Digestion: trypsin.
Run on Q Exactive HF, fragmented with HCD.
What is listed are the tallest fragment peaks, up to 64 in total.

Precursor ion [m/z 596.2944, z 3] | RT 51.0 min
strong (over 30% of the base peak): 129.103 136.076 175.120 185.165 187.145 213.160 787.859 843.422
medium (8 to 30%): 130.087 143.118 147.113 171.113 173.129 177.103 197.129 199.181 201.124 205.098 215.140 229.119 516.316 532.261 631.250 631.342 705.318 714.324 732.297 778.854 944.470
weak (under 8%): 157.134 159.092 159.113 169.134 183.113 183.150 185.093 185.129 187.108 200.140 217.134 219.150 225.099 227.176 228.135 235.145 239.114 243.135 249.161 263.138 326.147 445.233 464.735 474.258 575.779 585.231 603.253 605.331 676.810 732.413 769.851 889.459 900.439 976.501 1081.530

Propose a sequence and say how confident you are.
LVFGSDSHTPDDLLDR
Match confidence: firm

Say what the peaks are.
a2 185.165, y7 843.422, y1 175.120, y14++ 787.859, b2 213.160, y8 944.470, y14-H2O++ 778.854, int DL-CO 201.124, y4 516.316, y5 631.342, y13-H2O++ 705.318, int DL 229.119, y9-H2O++ 532.261, int LL-CO 199.181, int FG 205.098, y13++ 714.324, int FG-CO 177.103, int SH 225.099, int HT 239.114, y10-H2O++ 575.779, int SHT 326.147, y9 1081.530, int LL 227.176, y12-H2O++ 676.810

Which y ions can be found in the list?
y1, y4, y5, y7, y8, y9, y13 and y14.

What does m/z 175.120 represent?
m/z 175.120 is due to y1, that is, the last residue (R), charge 1+.